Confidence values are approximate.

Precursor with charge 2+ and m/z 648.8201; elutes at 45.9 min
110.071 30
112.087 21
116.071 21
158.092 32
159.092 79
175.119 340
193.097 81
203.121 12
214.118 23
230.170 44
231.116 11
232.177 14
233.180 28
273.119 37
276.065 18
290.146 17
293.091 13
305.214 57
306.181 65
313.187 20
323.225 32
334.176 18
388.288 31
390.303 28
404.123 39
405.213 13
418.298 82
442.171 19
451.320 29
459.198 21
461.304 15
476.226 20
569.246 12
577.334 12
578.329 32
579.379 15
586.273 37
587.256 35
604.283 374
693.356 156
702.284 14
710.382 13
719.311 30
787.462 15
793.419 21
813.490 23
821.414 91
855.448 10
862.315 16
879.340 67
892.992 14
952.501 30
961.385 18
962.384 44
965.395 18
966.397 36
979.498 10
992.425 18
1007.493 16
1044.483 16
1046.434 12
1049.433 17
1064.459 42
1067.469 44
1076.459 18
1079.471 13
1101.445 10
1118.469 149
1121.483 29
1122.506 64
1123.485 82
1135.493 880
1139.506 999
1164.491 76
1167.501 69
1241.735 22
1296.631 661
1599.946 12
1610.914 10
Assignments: 175.119 is y1 +R, 290.146 is y2 +D, 476.226 is y3 +W, 604.283 is y4 +Q, 719.311 is y5 +D, 879.340 is y6 +C(cam), 418.298 is b1 +(tmtpro)-I, 578.329 is b2 +C(cam), 693.356 is b3 +D, 821.414 is b4 +Q, 1007.493 is b5 +W, 158.092 is y1-NH3, 273.119 is y2-NH3, 459.198 is y3-NH3, 586.273 is y4-H2O, 587.256 is y4-NH3, 702.284 is y5-NH3, 862.315 is y6-NH3, 390.303 is a1, 793.419 is a4, 979.498 is a5, 1296.631 is precursor, 404.123 is internal-C(cam)DQ, 112.087 is immonium R-NH3, 159.092 is immonium W, 305.214 is whole tag
Sequence: (tmtpro)-IC(cam)DQWDR [0.99]
Matched intensity: 41%; Protein's organism: Rattus norvegicus

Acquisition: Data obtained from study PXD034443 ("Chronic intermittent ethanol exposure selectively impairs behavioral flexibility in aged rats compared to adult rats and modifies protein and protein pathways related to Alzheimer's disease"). The analysed material came from Rattus norvegicus. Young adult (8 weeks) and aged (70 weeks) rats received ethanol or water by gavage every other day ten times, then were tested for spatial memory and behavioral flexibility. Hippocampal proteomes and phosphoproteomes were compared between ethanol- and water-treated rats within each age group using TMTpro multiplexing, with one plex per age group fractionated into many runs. Sample details: material: hippocampus; time: aged (70 weeks old at start); tmt mix: ethanol gavage and water gavage rats; fraction: 19. Digestion: trypsin. What were the spectra measured on? Q Exactive HF.